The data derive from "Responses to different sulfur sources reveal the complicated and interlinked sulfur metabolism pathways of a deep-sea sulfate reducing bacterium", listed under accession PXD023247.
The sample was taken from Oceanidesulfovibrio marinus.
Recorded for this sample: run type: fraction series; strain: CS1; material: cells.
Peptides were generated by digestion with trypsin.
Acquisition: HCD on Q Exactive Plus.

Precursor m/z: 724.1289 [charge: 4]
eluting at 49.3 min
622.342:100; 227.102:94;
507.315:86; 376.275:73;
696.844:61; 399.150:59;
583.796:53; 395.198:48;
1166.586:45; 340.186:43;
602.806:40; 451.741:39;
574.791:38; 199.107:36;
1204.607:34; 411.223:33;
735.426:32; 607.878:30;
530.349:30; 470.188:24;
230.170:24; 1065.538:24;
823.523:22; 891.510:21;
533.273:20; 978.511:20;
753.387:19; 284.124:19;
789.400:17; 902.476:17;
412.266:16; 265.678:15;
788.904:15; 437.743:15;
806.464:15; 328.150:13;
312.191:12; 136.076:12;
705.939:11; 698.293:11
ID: (+229.16)-HFQM(+15.99)IYTPEIALPEGDALDMK(+229.16) (prob. 95%)
Chemical formula: C125[13C]8H207N27[15N]2O38S2
Calculated mass: 2892.4807 Da
Mass error: +2.0 ppm
Bonds covered: 14 of 20
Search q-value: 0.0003
Protein match: DUF4198 domain-containing protein (DQK91_18590, A0A6P1ZCS2)
Location: 21-41
Peptide ends: one end was not made by the enzyme
Residues whose order the peaks leave open: H1-M4, P8-E9, P13-E14, G15-D16
Explained peaks:
136.076 imm Y
199.107 int. TP
227.102 int. PE
230.170 intact tag
284.124 int. PEG
328.150 int. TPE
340.186 int. PEI
376.275 y1
395.198 b4^2
399.150 int. PEGD
411.223 int. PEIA
451.741 b5^2
470.188 int. PEGDA
507.315 y2
533.273 b6^2
574.791 b7-H2O^2
583.796 b7^2
602.806 y9^2
622.342 y3
696.844 b9^2
735.426 y4
753.387 b10^2
788.904 b11^2
789.400 b11^2 13C
806.464 y5
902.476 b5
978.511 y7
1065.538 b6
1166.586 b7
1204.607 y9